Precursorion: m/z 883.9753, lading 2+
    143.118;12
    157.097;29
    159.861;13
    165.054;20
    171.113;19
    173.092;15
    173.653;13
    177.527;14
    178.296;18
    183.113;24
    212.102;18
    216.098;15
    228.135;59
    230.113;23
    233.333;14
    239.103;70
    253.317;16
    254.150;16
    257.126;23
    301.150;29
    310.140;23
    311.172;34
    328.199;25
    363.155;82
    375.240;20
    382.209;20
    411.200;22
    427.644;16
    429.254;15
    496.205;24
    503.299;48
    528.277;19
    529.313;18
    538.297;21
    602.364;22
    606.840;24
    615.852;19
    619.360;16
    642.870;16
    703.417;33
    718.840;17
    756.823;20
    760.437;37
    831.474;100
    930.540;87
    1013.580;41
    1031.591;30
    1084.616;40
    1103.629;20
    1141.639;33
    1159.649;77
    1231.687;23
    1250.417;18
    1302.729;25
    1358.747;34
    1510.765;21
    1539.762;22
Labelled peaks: {"y2": 239.103, "y3": 310.140, "b3": 375.240, "b5": 503.299, "b7": 703.417, "b8": 760.437, "b9": 831.474, "b10": 930.540, "b11": 1031.591, "b13": 1159.649, "b14^2+": 615.852, "b16": 1358.747, "b11-H2O": 1013.580, "b12-H2O": 1084.616, "b13-H2O": 1141.639, "b14-H2O^2+": 606.840, "internal-AV-CO": 143.118, "internal-VG": 157.097, "internal-AV": 171.113, "internal-AT": 173.092, "internal-GAT-H2O": 212.102, "internal-VGA": 228.135, "internal-GAT": 230.113, "internal-GAAG": 257.126, "internal-TAGA": 301.150}
Potential peptides:
1) KFVGATVGAVTAGAAGVAGY (98%)
Formula: C80H127N21O24 | Error: -0.1 ppm | Matched intensity: 58% | Protein match: MICOS complex subunit MIC60-2 (immt-2, Q9XXN2) | Protein positions: 25-44 | Observed mass: 1765.936 Da

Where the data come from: The sample under study is from Caenorhabditis elegans. The study asks whether the disordered C-terminal domain of the synaptonemal complex protein SYP-4 carries phosphorylation sites that regulate meiotic crossovers in C. elegans. HA-tagged SYP-4 was immunoprecipitated from meiotic nuclei of synchronised young adults (three biological replicates; two trypsin-digested, one chymotrypsin-digested) and analysed for phosphosites. There are no treatment or genotype comparisons. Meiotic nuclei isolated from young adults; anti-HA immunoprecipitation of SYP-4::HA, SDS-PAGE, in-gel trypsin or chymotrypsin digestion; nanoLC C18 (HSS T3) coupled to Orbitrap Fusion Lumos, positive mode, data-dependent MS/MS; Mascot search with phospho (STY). Sample details: strain: syp-4::ha(ie29); gfp::cosa-1(meIs8); genotype: HA-tagged SYP-4, GFP-tagged COSA-1; material: meiotic nuclei from germline; time: young adult (48 hours after L1); medium: peptone-enriched nematode growth medium with E. coli OP50; treatment: bait: anti-HA antibody (SYP-4::HA); extract: anti-HA immunoprecipitation, in-gel digestion. Digestion enzyme: chymotrypsin.